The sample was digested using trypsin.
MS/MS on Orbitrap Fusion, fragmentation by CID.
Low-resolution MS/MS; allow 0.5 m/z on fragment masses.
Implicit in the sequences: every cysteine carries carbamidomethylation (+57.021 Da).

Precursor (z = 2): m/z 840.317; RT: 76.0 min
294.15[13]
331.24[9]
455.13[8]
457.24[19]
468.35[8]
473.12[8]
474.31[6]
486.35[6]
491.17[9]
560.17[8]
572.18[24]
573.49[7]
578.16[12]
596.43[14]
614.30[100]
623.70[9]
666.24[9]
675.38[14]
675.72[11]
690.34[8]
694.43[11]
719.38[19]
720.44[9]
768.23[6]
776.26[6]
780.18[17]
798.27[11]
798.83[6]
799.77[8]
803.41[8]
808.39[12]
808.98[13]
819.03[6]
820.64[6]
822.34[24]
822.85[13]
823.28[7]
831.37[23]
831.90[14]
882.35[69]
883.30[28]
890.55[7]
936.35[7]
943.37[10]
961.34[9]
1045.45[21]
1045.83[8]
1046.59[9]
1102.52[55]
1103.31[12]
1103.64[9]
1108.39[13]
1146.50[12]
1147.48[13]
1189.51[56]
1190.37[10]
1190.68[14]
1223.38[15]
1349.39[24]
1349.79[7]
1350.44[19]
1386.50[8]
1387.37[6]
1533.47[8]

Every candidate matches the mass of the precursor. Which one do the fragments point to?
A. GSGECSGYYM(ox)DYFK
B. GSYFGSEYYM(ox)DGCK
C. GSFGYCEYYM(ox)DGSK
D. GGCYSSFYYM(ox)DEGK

GSGECSGYYM(ox)DYFK (A).

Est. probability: 0.99
Ion assignments: y2 (294.15), b4 (331.24), y3 (457.24), b5-H2O (473.12), b5 (491.17), b6-H2O (560.17), y4 (572.18), b6 (578.16), y10++ (675.38), y5 (719.38), y5 iso1 (720.44), y12++ (768.23), b8-H2O (780.18), b8 (798.27), parent-H2O++ (831.37), y6 (882.35), y6 iso1 (883.30), b9-H2O (943.37), b9 (961.34), y7 (1045.45), y8 (1102.52), b10 (1108.39), y9 (1189.51), y9 iso1 (1190.37), b11 (1223.38), y10 (1349.39), b12 (1386.50), b12 iso1 (1387.37), b13 (1533.47)